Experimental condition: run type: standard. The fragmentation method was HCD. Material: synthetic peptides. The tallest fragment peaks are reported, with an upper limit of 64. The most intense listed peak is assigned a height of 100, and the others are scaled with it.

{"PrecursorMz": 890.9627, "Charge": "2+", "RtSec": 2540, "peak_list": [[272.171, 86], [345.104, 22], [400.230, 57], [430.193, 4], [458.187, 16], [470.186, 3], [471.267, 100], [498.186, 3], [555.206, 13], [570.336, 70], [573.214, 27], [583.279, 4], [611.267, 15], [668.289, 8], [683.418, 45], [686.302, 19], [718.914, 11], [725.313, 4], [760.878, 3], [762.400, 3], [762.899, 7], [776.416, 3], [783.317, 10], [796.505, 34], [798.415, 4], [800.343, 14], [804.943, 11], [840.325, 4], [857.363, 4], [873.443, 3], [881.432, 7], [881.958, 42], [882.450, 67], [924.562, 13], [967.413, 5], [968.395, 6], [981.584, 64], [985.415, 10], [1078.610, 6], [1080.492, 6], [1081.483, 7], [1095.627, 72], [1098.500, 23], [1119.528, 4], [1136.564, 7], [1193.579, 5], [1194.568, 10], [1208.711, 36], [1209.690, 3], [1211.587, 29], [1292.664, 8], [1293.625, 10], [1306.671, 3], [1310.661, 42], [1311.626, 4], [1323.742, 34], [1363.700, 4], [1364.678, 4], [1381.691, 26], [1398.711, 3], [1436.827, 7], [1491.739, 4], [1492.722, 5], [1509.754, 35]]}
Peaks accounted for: 272.171 -> y2, 345.104 -> b4, 400.230 -> y3, 430.193 -> a5, 458.187 -> b5, 471.267 -> y4, 555.206 -> b6-H2O, 570.336 -> y5, 573.214 -> b6, 668.289 -> b7-H2O, 683.418 -> y6, 686.302 -> b7, 718.914 -> y13²⁺, 783.317 -> b8-NH3, 796.505 -> y7, 800.343 -> b8, 804.943 -> y15²⁺, 857.363 -> b9, 881.958 -> prec-H2O²⁺, 882.450 -> prec-NH3²⁺, 924.562 -> y8, 967.413 -> b10-H2O, 968.395 -> b10-NH3, 981.584 -> y9, 985.415 -> b10, 1078.610 -> y10-NH3, 1080.492 -> b11-H2O, 1081.483 -> b11-NH3, 1095.627 -> y10, 1098.500 -> b11, 1193.579 -> b12-H2O, 1194.568 -> b12-NH3, 1208.711 -> y11, 1211.587 -> b12, 1293.625 -> b13-NH3, 1310.661 -> b13, 1323.742 -> y12, 1364.678 -> b14-NH3, 1381.691 -> b14, 1436.827 -> y13, 1491.739 -> b15-H2O, 1492.722 -> b15-NH3, 1509.754 -> b15
Candidate sequences: {"GDGDLDLNGQLLVAQPR": "99%"}
Calculated monoisotopic mass: 1779.9115 Da
Precursor error: -0.4 ppm
Intensity explained: 92%
Backbone bonds with an ion: 13 of 16
Order not fixed by the main ion series: G1-D2, G3-D4, P16-R17